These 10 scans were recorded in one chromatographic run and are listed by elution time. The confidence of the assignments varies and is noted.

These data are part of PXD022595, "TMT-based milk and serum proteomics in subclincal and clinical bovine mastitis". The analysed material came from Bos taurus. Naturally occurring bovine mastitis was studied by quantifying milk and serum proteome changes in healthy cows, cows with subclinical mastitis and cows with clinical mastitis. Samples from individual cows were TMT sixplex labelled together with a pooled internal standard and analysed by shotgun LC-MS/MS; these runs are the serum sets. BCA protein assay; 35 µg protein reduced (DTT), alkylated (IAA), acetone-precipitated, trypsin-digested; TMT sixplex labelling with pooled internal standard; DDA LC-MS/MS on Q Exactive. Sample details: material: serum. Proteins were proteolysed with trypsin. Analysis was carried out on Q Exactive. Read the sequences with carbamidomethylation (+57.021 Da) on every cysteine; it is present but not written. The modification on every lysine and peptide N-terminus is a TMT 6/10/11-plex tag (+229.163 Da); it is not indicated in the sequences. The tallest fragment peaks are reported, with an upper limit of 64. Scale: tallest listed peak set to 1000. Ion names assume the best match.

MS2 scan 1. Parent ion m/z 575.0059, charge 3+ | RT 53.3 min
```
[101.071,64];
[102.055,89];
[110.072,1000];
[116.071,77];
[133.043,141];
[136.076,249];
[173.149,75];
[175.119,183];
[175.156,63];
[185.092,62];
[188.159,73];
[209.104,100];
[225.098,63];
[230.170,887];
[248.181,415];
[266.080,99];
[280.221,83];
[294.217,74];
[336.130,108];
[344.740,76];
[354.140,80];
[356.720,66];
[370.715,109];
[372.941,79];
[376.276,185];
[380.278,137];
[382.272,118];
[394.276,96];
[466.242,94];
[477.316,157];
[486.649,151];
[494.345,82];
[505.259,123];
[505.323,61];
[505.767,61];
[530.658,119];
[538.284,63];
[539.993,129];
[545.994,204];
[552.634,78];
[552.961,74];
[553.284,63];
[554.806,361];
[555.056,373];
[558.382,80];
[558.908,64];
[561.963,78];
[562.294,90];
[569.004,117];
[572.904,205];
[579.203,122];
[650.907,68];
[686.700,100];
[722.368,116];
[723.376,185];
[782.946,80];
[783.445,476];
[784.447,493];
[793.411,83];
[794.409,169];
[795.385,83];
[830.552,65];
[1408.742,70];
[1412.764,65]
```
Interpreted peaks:
y2+ 266.080
y5+ 579.203
b1++ 294.217
b2++ 344.740
b3++ 394.276
b4++ 572.904
prec-H2O+++ 569.004
imm(E) 102.055
imm(C(cam)) 133.043
intact tag 230.170
First choice: KTVKPSECS [0.50]; alternatively other [0.50]

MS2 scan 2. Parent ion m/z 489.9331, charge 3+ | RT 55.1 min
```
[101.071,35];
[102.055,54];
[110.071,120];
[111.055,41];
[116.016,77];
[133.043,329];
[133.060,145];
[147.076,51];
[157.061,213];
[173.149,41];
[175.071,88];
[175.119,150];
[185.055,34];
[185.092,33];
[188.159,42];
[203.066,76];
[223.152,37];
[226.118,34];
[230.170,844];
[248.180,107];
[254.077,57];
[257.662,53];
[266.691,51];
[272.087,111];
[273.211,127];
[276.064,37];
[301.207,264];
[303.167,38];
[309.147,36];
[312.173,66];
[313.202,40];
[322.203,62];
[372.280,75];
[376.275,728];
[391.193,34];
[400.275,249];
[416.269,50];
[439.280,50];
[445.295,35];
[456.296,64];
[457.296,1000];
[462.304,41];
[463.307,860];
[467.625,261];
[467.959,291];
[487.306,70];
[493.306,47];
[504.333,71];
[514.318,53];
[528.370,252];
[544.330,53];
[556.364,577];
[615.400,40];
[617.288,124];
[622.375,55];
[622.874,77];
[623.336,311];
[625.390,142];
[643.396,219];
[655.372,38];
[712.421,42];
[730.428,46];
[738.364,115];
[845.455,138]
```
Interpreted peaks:
y1+ 376.275
y2+ 463.307
y3+ 623.336
y3++ 312.173
y4+ 738.364
b1+ 301.207
b2+ 400.275
b3+ 457.296
b4+ 556.364
b5+ 643.396
b6+ 730.428
b7+ 845.455
y2-H2O+ 445.295
y2-H2O++ 223.152
y3-H2O++ 303.167
b5-H2O+ 625.390
b6-H2O+ 712.421
a1+ 273.211
a2+ 372.280
a4+ 528.370
a5+ 615.400
int. SS-CO 147.076
int. SS-H2O 157.061
int. SS 175.071
int. SD-H2O 185.055
int. SD 203.066
int. DC 276.064
imm(C(cam)) 133.043
intact tag 230.170
First choice: AVGVSSDCSK [0.75]; alternatively other [0.25]

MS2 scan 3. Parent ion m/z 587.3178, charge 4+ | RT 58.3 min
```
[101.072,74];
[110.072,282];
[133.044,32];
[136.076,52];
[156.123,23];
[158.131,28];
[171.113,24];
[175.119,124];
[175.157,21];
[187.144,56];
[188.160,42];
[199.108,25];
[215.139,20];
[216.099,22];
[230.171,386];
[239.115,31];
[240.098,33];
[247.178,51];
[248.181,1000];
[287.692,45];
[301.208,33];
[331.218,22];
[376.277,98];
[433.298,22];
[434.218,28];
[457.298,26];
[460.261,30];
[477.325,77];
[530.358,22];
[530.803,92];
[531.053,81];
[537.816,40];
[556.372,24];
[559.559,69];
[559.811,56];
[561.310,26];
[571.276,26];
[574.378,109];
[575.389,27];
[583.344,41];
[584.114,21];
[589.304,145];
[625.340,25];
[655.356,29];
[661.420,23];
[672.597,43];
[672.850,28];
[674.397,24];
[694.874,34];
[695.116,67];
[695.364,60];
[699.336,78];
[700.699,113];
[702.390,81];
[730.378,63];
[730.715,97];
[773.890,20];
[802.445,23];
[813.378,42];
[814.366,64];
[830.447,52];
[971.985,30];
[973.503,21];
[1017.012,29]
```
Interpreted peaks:
y1+ 376.277
y2+ 477.325
y3+ 574.378
y3++ 287.692
b1+ 331.218
b2+ 460.261
b3+ 589.304
b4+ 702.390
b5+ 830.447
y3-H2O+ 556.372
a3+ 561.310
a4+ 674.397
imm(Q) 101.072
intact tag 230.171
First choice: TEELQQQNTAPTNSPTK as its M+1 isotope [0.95]
Elemental formula: C93[13C]8H167N25[15N]2O36
Bonds covered: 8 of 16
Protein match: Fetuin-B (FETUB, Q58D62)

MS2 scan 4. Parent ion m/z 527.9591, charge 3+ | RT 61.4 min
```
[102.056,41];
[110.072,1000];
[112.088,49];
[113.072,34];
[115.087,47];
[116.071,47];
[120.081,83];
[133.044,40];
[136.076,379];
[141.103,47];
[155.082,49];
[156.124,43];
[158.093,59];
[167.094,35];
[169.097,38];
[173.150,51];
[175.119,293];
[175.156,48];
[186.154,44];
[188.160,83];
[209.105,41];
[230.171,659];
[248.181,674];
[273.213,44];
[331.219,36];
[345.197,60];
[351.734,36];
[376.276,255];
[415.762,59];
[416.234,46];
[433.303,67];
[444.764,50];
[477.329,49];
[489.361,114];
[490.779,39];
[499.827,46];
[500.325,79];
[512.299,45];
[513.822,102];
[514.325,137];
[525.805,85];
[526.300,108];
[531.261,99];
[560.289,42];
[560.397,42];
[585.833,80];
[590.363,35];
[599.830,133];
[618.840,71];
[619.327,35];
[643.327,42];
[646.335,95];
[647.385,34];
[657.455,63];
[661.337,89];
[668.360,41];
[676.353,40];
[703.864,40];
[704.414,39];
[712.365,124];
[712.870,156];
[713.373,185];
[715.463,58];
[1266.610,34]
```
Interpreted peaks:
y1+ 175.119
y6++ 525.805
y8++ 618.840
b1+ 345.197
b2+ 416.234
b3+ 531.261
b4++ 444.764
b5++ 526.300
b6++ 599.830
b7++ 668.360
y1-NH3+ 158.093
imm(H) 110.072
imm(R-NH3) 112.088
imm(F) 120.081
imm(Y) 136.076
intact tag 230.171
First choice: DADKYFHAR as its M+1 isotope [0.99]
Elemental formula: C66[13C]8H111N17[15N]2O19
Bonds covered: 8 of 8
Protein match: Serum amyloid A protein (LOC104968478, E1BJF9)

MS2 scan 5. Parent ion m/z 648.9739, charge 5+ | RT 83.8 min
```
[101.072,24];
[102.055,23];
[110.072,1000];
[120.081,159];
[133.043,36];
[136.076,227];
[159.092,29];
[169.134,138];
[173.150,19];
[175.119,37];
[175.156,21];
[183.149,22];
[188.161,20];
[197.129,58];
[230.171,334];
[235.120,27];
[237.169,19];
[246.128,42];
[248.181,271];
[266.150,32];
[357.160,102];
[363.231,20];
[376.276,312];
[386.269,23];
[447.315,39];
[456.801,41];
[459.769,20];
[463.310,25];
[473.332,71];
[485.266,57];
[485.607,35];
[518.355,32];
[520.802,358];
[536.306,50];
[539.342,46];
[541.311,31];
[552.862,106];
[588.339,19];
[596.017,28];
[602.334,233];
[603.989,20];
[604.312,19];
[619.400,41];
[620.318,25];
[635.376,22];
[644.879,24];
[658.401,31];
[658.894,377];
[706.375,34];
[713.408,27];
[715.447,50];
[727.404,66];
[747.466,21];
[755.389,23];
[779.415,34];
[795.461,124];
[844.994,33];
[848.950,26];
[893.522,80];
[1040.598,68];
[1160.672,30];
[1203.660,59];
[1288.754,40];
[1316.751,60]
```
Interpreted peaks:
y1+ 376.276
y2+ 447.315
y3+ 518.355
y4+ 619.400
y5+ 747.466
y6++ 552.862
y8++ 658.894
y9++ 715.447
y10++ 795.461
y11++ 844.994
y12++ 893.522
y12+++ 596.017
b1+ 386.269
b4++ 363.231
b7+ 1040.598
b7++ 520.802
b8+ 1203.660
b8++ 602.334
b9+ 1316.751
b10++ 727.404
b10+++ 485.266
b13+++ 603.989
a9+ 1288.754
int. PV-CO 169.134
int. PV 197.129
int. HP 235.120
int. PVC 357.160
imm(Q) 101.072
imm(E) 102.055
imm(H) 110.072
imm(C(cam)) 133.043
imm(Y) 136.076
intact tag 230.171
First choice: RPIELSDYIHPVCLPDKQTAAK as its M+2 isotope [0.99]
Elemental formula: C137[13C]12H243N34[15N]3O40S
Bonds covered: 16 of 21
Protein match: Prothrombin (F2, P00735)

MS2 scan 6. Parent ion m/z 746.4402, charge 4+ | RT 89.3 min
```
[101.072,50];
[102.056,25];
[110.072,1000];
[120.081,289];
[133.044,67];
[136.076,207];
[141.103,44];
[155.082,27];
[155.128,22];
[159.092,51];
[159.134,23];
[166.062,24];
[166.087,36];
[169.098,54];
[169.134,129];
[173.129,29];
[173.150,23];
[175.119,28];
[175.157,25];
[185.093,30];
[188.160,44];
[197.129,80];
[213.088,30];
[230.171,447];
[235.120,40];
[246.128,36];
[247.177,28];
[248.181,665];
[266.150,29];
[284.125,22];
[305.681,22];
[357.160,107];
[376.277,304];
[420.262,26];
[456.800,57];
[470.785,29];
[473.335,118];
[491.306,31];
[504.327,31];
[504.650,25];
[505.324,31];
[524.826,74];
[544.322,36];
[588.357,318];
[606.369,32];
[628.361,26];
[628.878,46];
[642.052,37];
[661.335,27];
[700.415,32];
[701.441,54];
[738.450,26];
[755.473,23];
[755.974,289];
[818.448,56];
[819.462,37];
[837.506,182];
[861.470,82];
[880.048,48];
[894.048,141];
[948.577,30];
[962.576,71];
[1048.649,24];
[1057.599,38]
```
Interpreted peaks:
y1+ 376.277
y2+ 491.306
y3+ 588.357
y4+ 701.441
y5+ 861.470
y7+ 1057.599
b9++ 755.974
b10++ 837.506
b11++ 894.048
b12++ 962.576
b12+++ 642.052
int. PV-CO 169.134
int. PD-CO 185.093
int. PV 197.129
int. PD 213.088
int. HP 235.120
int. PVC 357.160
imm(E) 102.056
imm(H) 110.072
imm(C(cam)) 133.044
imm(Y) 136.076
intact tag 230.171
First choice: LKRPIELSDYIHPVCLPDK as its M+2 isotope [0.99]
Elemental formula: C128[13C]12H229N30[15N]3O35S
Bonds covered: 9 of 18
Protein match: Prothrombin (F2, P00735)

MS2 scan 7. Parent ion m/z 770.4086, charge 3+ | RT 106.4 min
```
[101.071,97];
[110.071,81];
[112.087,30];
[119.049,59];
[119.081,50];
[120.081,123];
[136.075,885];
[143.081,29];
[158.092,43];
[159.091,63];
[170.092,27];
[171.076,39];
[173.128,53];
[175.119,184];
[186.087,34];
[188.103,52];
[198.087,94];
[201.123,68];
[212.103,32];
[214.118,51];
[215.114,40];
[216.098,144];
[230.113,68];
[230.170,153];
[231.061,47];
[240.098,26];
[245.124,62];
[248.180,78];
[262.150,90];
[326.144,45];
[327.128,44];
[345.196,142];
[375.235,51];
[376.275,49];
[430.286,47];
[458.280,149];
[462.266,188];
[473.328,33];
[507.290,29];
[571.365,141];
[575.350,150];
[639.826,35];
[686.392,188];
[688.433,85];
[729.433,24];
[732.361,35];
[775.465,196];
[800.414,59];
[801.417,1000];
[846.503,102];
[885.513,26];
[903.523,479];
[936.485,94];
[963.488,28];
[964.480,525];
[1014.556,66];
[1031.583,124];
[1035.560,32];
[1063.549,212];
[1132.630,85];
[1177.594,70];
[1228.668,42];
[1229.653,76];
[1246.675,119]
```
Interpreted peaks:
y1+ 175.119
y2+ 262.150
y3+ 375.235
y4+ 462.266
y5+ 575.350
y6+ 688.433
y7+ 775.465
y8+ 846.503
y9+ 903.523
y10+ 1031.583
y11+ 1132.630
y12+ 1246.675
b1+ 345.196
b2+ 458.280
b3+ 571.365
b4+ 686.392
b5+ 801.417
b6+ 964.480
b7+ 1063.549
b8+ 1177.594
y1-NH3+ 158.092
y2-NH3+ 245.124
y9-H2O+ 885.513
y10-NH3+ 1014.556
y10-H2O++ 507.290
y12-H2O+ 1228.668
y12-NH3+ 1229.653
a2+ 430.286
a6+ 936.485
a7+ 1035.560
int. SL-CO 173.128
int. QG 186.087
int. NT-CO 188.103
int. NT-H2O 198.087
int. SL 201.123
int. TQ-H2O 212.103
int. VN 214.118
int. NT 216.098
int. TQ 230.113
int. DD 231.061
imm(Q) 101.071
imm(R-NH3) 112.087
imm(Y) 136.075
intact tag 230.170
First choice: DLLDDYVNTQGASLLSLSR [0.99]
Elemental formula: C97[13C]4H166N25[15N]O35
Precursor mass error: -3.2 ppm
Bonds covered: 18 of 18
Protein match: Plasminogen (PLG, P06868)

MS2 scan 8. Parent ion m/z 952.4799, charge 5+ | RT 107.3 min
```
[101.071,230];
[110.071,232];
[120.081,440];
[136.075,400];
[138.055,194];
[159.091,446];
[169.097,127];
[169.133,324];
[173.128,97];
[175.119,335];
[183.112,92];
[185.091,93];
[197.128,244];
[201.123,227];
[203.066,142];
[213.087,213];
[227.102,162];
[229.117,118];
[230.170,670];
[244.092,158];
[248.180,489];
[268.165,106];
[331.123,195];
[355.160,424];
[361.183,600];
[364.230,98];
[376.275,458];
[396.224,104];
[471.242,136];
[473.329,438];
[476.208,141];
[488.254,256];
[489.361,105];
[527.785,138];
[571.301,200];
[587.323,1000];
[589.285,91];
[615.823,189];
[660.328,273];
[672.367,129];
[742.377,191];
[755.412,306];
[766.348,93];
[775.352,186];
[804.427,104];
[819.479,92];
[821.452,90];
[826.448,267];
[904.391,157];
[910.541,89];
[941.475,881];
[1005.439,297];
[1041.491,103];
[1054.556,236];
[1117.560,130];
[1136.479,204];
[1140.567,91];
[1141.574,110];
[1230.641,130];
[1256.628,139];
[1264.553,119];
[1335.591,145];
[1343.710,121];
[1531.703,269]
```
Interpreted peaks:
y1+ 175.119
y3+ 361.183
y4+ 476.208
y5+ 589.285
y6+ 660.328
y7+ 775.352
y8+ 904.391
y9+ 1005.439
y10+ 1136.479
y11+ 1264.553
y12+ 1335.591
y14+ 1531.703
y14++ 766.348
b2+ 488.254
b3+ 587.323
b5+ 755.412
b6+ 826.448
b7+ 941.475
b8+ 1054.556
b9+ 1141.574
b10+ 1256.628
int. PA 169.097
int. VP-CO 169.133
int. LS-CO 173.128
int. LS-H2O 183.112
int. PD-CO 185.091
int. VP 197.128
int. LS 201.123
int. SD 203.066
int. PD 213.087
int. EV 229.117
int. DQ 244.092
int. VPA 268.165
int. SDQ 331.123
int. PAAD 355.160
int. PVAQ 396.224
imm(Q) 101.071
intact tag 230.170
First choice: EEVPAADLSDQVPDTESETKILLQGTPVAQMTEDAIDGER as its M+2 isotope [0.70]; alternatively EEVPAADLSDQVPDTESETKILLQ[Deamidated]GTPVAQMTEDAIDGER as its M+1 isotope [0.25]
The extra dalton could be deamidation or an isotope peak.
Protein match: Complement C3 (C3, Q2UVX4)

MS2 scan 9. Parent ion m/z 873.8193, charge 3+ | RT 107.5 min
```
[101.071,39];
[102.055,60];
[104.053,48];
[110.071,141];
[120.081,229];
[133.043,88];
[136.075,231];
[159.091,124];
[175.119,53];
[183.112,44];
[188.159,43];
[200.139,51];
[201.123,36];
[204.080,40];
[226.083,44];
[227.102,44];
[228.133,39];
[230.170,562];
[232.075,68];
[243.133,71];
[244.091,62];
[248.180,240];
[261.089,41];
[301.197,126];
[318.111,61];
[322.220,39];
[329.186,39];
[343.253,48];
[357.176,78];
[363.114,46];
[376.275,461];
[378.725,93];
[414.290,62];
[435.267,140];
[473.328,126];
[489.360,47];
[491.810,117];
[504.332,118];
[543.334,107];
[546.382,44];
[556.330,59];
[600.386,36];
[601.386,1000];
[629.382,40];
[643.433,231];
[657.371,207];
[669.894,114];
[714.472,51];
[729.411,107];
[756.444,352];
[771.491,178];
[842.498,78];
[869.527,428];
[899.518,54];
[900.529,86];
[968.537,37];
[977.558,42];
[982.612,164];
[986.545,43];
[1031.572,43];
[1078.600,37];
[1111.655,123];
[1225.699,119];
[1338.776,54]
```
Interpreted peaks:
y1+ 376.275
y2+ 504.332
y3+ 601.386
y3++ 301.197
y4+ 714.472
y5+ 771.491
y6+ 900.529
b1+ 343.253
b2+ 414.290
b4+ 657.371
b5+ 756.444
b6+ 869.527
b7+ 982.612
b8+ 1111.655
b9+ 1225.699
b10+ 1338.776
a4+ 629.382
int. NI-CO 200.139
int. CA-CO 204.080
int. NE-H2O 226.083
int. NI 228.133
int. CA 232.075
int. LE 243.133
int. NE 244.091
int. LEN 357.176
imm(Q) 101.071
imm(E) 102.055
imm(M) 104.053
imm(C(cam)) 133.043
intact tag 230.170
First choice: LANEVLLENICAM[Oxidation]EGLPQK as its M+3 isotope [0.98]
Elemental formula: C108[13C]8H196N26[15N]2O35S2
Bonds covered: 15 of 18
Protein match: Afamin (AFM, G3MYZ3)

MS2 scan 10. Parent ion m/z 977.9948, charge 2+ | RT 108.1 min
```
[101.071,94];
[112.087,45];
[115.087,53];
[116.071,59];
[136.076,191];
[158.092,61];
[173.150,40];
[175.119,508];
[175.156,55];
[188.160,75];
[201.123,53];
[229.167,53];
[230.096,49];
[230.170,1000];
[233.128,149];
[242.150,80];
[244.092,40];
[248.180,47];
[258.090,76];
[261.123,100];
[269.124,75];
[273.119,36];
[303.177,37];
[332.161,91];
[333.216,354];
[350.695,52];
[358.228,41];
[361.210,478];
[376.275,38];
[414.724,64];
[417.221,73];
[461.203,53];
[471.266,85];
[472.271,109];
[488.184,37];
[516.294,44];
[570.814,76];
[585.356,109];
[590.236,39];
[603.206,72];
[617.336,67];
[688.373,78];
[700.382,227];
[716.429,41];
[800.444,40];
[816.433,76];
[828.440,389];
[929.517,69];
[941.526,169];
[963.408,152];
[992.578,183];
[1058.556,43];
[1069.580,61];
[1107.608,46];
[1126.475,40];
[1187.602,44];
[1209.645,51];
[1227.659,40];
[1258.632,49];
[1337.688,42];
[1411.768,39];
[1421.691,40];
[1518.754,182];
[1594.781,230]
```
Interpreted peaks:
y1+ 175.119
y6+ 716.429
y8+ 992.578
y9+ 1107.608
y11+ 1337.688
y13+ 1594.781
b1+ 361.210
b6+ 963.408
b7+ 1126.475
y1-NH3+ 158.092
y2-NH3+ 273.119
a1+ 333.216
int. PCTE 488.184
int. PCTED 603.206
imm(R-NH3) 112.087
imm(Y) 136.076
intact tag 230.170
First choice: MPCTEDYLSLILN[Deamidated]R [0.99]
Elemental formula: C82[13C]4H140N19[15N]O27S2
Precursor mass error: +0.4 ppm
Bonds covered: 7 of 13
Protein match: Albumin (ALB, P02769)